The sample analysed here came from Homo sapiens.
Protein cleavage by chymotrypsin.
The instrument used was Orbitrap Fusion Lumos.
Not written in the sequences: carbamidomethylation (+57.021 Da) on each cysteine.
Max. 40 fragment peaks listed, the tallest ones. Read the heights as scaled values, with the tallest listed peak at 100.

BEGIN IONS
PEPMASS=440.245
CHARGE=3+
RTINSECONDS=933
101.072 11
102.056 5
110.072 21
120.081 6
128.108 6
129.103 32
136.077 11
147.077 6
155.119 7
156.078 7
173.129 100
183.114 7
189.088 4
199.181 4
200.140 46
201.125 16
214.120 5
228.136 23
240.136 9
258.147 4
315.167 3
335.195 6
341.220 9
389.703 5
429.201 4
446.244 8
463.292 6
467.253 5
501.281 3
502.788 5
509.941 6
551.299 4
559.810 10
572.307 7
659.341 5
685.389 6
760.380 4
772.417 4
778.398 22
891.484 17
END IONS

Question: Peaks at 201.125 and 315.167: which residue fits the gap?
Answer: The residue mass of asparagine (N) is 114.043, which matches the gap of 114.042.

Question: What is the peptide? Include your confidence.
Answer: TVNLLGEEKKST
Confidence: confident

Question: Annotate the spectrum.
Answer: 102.06 -> y1-H2O, 173.13 -> a2, 183.11 -> b2-H2O, 189.09 -> y2-H2O, 200.14 -> NL-CO internal, 201.13 -> b2, 214.12 -> VN internal, 228.14 -> NL internal, 240.14 -> EK-H2O internal, 258.15 -> EK internal, 315.17 -> b3, 335.20 -> y3, 341.22 -> NLL internal, 389.70 -> y7++, 429.20 -> LGEE internal, 446.24 -> y8++, 463.29 -> y4, 502.79 -> y9++, 551.30 -> y10-NH3++, 559.81 -> y10++, 778.40 -> y7, 891.48 -> y8

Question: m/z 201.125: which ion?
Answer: That's b2 at m/z 201.125, in other words the first 2 residues (TV), charge 1+.

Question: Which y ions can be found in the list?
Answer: y3, y4, y7, y8, y9 and y10.